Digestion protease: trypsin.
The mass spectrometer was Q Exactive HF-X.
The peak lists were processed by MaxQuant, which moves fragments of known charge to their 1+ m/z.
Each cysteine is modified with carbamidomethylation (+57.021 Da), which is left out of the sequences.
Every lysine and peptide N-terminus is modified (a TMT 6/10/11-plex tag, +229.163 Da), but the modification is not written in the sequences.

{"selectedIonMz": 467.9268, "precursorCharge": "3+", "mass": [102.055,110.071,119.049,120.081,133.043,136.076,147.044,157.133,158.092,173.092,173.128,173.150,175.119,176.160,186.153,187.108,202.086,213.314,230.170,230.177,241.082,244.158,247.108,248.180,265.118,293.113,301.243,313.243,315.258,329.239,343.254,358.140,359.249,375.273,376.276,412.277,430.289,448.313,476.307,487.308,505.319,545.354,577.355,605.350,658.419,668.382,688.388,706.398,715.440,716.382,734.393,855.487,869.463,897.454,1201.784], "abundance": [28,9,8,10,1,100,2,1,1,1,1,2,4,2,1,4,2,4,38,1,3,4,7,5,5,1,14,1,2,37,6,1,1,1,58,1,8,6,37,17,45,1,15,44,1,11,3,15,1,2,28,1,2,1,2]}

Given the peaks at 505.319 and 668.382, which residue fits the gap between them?
gap=163.063; residue=tyrosine (Y); residue mass=163.063

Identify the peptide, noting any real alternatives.
VFEEYEK [high]

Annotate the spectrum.
Imm-E (102.055), Imm-F (120.081), Imm-Y (136.076), intact tag (230.170), y2-H2O++ (244.158), int(EY-CO) (265.118), int(EY) (293.113), a1 (301.243), b1 (329.239), y1-NH3 (359.249), y1 (376.276), a2 (448.313), b2 (476.307), y2-H2O (487.308), y2 (505.319), a3 (577.355), b3 (605.350), y3 (668.382), a4 (706.398), b4-H2O (716.382), b4 (734.393), a5 (869.463), b5 (897.454)

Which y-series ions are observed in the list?
y1, y2 and y3.

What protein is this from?
Annexin A8 (ANXA8, P13928), residues 216 to 222 (other genes whose proteins hold it: 1).

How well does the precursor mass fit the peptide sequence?
Error in ppm: -0.5 (calculated m/z 467.9271).

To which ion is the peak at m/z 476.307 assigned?
It is b2 at m/z 476.307: the first 2 residues (VF), charge 1+.